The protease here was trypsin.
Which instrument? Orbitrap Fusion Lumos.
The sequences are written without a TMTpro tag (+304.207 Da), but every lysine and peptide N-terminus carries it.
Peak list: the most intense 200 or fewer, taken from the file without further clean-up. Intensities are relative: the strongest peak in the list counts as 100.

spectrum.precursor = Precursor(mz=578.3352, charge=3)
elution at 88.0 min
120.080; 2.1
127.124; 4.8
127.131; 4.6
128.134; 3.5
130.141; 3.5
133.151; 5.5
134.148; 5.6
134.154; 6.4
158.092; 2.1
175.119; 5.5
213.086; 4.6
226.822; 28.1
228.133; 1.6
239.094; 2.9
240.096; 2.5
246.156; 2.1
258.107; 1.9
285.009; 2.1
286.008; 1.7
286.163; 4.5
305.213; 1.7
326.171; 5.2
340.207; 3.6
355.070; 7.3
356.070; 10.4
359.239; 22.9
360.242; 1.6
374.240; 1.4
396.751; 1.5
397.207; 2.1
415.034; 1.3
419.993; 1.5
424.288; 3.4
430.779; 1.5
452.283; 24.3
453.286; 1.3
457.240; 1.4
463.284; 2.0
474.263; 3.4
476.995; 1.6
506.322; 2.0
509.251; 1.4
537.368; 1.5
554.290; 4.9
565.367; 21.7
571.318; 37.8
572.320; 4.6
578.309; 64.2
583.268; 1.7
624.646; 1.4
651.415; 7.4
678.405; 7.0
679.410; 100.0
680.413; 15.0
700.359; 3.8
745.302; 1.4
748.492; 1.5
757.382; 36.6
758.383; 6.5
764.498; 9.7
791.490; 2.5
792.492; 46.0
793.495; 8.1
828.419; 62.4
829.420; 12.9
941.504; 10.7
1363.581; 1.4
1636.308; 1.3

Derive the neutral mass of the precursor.
1731.984 Da. Working: subtract the proton mass 1.00728 from the m/z, then multiply by 3.

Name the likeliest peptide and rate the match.
FLNLIAGEPDIAR
Confidence: near certain
Next best: nothing close

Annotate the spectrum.
175.119 = y1 | 246.156 = y2 | 359.239 = y3 | 474.263 = y4 | 571.318 = y5 | 286.163 = y5++ | 700.359 = y6 | 757.382 = y7 | 828.419 = y8 | 941.504 = y9 | 452.283 = b1 | 565.367 = b2 | 679.410 = b3 | 792.492 = b4 | 158.092 = y1-NH3 | 457.240 = y4-NH3 | 554.290 = y5-NH3 | 424.288 = a1 | 537.368 = a2 | 651.415 = a3 | 764.498 = a4 | 213.086 = internal PD | 228.133 = internal LN | 240.096 = internal AGE-H2O | 258.107 = internal AGE | 326.171 = internal PDI | 397.207 = internal PDIA | 120.080 = immonium F | 305.213 = whole tag | 127.124 = reporter | 127.131 = reporter | 128.134 = reporter | 130.141 = reporter | 133.151 = reporter | 134.148 = reporter | 134.154 = reporter | 360.242 = y3 M+1 | 453.286 = b1 M+1 | 572.320 = y5 M+1 | 680.413 = b3 M+1 | 758.383 = y7 M+1 | 793.495 = b4 M+1 | 829.420 = y8 M+1

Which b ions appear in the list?
b1, b2, b3 and b4.